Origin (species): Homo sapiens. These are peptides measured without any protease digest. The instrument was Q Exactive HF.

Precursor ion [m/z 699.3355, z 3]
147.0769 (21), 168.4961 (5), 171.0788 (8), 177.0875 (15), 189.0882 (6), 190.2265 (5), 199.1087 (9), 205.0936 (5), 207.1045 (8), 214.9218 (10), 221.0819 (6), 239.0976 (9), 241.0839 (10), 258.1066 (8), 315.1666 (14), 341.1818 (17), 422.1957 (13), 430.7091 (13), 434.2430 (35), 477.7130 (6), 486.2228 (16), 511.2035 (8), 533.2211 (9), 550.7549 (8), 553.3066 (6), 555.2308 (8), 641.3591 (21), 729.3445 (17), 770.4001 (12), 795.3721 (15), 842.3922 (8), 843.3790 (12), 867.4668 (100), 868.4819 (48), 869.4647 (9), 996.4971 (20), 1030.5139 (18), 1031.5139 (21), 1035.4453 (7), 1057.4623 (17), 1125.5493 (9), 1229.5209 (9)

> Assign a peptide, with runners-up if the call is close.
TPKDESANQEEPEARVPAQ, almost certain, 99%

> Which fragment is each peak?
867.4668 -> y8, 868.4819 -> y8 isotope, 434.2430 -> y8(2+), 641.3591 -> y6, 147.0769 -> y1, 996.4971 -> y9, 341.1818 -> internal-PKD, 729.3445 -> b7, 486.2228 -> b9(2+), 315.1666 -> y3, 422.1957 -> b8(2+), 770.4001 -> y7, 843.3790 -> b8, 1125.5493 -> y10, 199.1087 -> b2, 1229.5209 -> b11, 550.7549 -> b10(2+), 258.1066 -> internal-QE, 553.3066 -> y5-NH3, 477.7130 -> b9-NH3(2+)